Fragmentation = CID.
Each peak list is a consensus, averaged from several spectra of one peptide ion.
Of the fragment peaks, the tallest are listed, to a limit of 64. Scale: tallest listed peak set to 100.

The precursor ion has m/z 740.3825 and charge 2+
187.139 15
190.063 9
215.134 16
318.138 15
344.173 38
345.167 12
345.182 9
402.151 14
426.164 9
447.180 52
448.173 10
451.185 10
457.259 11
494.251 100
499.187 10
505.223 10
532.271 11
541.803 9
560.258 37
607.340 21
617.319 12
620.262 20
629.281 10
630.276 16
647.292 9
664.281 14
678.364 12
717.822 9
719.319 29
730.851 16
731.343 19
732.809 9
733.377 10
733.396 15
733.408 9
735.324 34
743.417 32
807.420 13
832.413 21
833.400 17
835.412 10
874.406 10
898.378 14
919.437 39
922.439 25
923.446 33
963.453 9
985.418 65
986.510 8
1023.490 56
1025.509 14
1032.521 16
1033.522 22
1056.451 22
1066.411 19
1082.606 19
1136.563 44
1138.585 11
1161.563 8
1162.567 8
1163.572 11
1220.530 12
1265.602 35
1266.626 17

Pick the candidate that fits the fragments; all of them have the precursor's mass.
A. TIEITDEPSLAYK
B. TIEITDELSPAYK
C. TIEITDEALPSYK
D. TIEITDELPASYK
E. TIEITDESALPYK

C: TIEITDEALPSYK. Matched b and y ions: 9 for A, 9 for B, 12 for C, 9 for D and 9 for E.

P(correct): 0.99
Peaks accounted for: 187.139 a2 | 215.134 b2 | 344.173 b3 | 345.182 b3 iso1 | 457.259 b4 | 494.251 y4 | 560.258 y10-NH3 2+ | 607.340 y5 | 678.364 y6 | 731.343 parent-H2O 2+ | 807.420 y7 | 922.439 y8 | 986.510 b9 | 1023.490 y9 | 1136.563 y10 | 1265.602 y11 | 1266.626 y11 iso1